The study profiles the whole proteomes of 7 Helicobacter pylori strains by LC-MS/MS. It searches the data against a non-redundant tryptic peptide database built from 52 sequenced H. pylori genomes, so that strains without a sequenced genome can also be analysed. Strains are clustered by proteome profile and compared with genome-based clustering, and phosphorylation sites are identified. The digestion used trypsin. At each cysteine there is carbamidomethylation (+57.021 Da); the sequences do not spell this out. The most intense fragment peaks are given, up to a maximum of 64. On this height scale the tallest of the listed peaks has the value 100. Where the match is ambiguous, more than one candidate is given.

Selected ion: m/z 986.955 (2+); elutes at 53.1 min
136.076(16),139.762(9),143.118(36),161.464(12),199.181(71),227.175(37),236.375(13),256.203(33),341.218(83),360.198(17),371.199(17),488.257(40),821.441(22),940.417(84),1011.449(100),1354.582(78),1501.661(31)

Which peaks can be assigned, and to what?
360.198 [y3], 488.257 [y4], 940.417 [y8], 1011.449 [y9], 1354.582 [y12], 1501.661 [y13], 227.175 [b2], 341.218 [b3], 199.181 [a2], 136.076 [immonium Y]

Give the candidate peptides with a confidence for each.
IINMFDDIASSYDQANR (firm)

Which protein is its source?
Demethylmenaquinone methyltransferase (ubiE, A0A377RRF8, Helicobacter pylori), residues 19 to 35; the same sequence is also encoded elsewhere (other genes: 1).

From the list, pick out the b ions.
b2 and b3.

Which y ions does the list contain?
y3, y4, y8, y9, y12 and y13.